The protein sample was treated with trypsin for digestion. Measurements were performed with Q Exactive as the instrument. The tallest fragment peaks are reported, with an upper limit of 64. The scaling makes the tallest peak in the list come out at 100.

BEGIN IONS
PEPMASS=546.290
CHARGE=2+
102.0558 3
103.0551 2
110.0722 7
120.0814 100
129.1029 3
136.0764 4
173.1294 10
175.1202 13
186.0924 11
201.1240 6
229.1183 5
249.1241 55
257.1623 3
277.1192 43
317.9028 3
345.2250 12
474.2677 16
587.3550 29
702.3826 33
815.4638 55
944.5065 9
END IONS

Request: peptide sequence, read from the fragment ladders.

The precursor ion at m/z 546.290 carries charge 2+, so its neutral mass is 1090.565 Da.

y series read C-terminus first; origin at water plus a proton (19.018):
y1 175.1202: +156.1024 = R
y3 345.2250: +170.1048 = perhaps A + V, or G + L/I (order unknown)
y4 474.2677: +129.0427 = E
y5 587.3550: +113.0873 = L/I
y6 702.3826: +115.0276 = D
y7 815.4638: +113.0812 = L/I
y8 944.5065: +129.0427 = E
Remainder from the last y ion to MH+: 147.07 = F

Together the steps give FELDLE[gap 170.1048]R, with each open stretch written as its mass. L = Leu or Ile.

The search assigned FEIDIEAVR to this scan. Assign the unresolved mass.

AV weighs 170.106, for the gap of 170.1048.
Whole peptide: calculated 1090.566 Da, measured 1090.565.

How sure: very high
Peak identities: 102.0558 immonium E | 120.0814 immonium F | 175.1202 y1 | 201.1240 int. ID-CO | 229.1183 int. ID | 249.1241 a2 | 257.1623 y2-NH3 | 277.1192 b2 | 345.2250 y3 | 474.2677 y4 | 587.3550 y5 | 702.3826 y6 | 815.4638 y7 | 944.5065 y8